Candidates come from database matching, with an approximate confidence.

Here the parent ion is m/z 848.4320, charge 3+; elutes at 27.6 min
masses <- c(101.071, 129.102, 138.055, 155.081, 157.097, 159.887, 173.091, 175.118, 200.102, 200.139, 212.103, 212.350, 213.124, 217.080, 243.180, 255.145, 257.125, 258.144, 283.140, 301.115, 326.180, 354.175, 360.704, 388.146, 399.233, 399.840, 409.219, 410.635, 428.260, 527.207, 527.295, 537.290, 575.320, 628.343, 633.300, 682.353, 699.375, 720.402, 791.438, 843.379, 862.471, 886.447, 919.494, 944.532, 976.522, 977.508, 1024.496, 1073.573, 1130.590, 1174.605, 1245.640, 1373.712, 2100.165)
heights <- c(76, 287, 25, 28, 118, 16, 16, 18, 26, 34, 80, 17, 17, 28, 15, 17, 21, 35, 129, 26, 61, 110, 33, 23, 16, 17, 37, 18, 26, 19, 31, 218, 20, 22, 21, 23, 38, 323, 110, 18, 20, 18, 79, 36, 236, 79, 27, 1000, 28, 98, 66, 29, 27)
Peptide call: GVTDGNEVAKAQQATPGGAAPTIFSR
Estimated probability: 99%
PTMs: none
Monoisotopic mass: 2542.2776 Da
Explained intensity: 86%
Bond coverage: 14 of 25
Protein match: Adenosine 5'-monophosphoramidase HINT2 (HINT2, Q9BX68)
Taxon: Homo sapiens
Neutral mass: 2542.274 Da
Order not shown by the fragments: G1-V2, D4-A9, K10-Q12, P21-I23, F24-S25
Explained peaks:
- imm(Q), 101.071
- a2, 129.102
- PG internal, 155.081
- b2, 157.097
- AT internal, 173.091
- y1, 175.118
- AQ internal, 200.102
- AK internal, 200.139
- PGG internal, 212.103
- TD internal, 217.080
- QQ internal, 257.125
- b3, 258.144
- PGGA internal, 283.140
- GNE internal, 301.115
- PGGAA internal, 354.175
- y6++, 360.704
- TDGN internal, 388.146
- AKAQ internal, 399.233
- y3, 409.219
- b6-NH3, 527.207
- y11++, 537.290
- y6, 720.402
- y7, 791.438
- b9, 843.379
- y8, 862.471
- y9, 919.494
- y10, 976.522
- b11-H2O, 1024.496
- y11, 1073.573
- y12, 1174.605
- y13, 1245.640
- y14, 1373.712

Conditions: Organism(s): Homo sapiens. Sample details: material: ejaculated spermatozoa. Ions fragmented via HCD.